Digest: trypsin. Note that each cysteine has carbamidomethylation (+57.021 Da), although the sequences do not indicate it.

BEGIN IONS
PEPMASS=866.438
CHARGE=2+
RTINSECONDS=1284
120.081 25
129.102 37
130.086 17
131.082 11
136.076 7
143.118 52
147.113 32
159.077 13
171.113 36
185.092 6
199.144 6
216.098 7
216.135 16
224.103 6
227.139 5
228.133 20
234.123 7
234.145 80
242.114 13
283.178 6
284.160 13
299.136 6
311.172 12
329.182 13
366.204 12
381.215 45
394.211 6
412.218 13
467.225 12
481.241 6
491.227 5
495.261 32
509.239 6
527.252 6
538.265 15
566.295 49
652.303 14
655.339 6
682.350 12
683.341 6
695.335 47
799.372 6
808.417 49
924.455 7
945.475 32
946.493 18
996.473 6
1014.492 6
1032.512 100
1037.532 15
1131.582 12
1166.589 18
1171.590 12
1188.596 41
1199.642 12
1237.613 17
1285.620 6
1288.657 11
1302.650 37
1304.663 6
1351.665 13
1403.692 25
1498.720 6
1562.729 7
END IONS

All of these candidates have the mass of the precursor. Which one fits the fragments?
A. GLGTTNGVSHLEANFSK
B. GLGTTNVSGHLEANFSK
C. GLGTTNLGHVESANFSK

GLGTTNGVSHLEANFSK (A).

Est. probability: 99%
Interpreted peaks: 1032.51 (y9), 234.15 (y2), 143.12 (a2), 566.30 (y5), 808.42 (y7), 695.34 (y6), 381.22 (y3), 1188.60 (y11), 129.10 (y1-18), 1302.65 (y12), 171.11 (b2), 945.48 (y8), 147.11 (y1), 495.26 (y4), 1403.69 (y13), 120.08 (immonium F), 228.13 (b3), 1166.59 (b12), 130.09 (y1-17), 1237.61 (b13), 216.14 (y2-18), 1037.53 (b11), 1351.67 (b14), 159.08 (int(GT)), 329.18 (b4), 412.22 (b5-18), 1171.59 (y11-17), 311.17 (b4-18), 1131.58 (y10), 682.35 (b8-18), 467.23 (int(SHLE)), 131.08 (int(GT-28)), 924.46 (b10), 216.10 (int(TN)), 1014.49 (y9-18), 527.25 (b6-17), 683.34 (b8-17), 1498.72 (b15), 1285.62 (y12-17)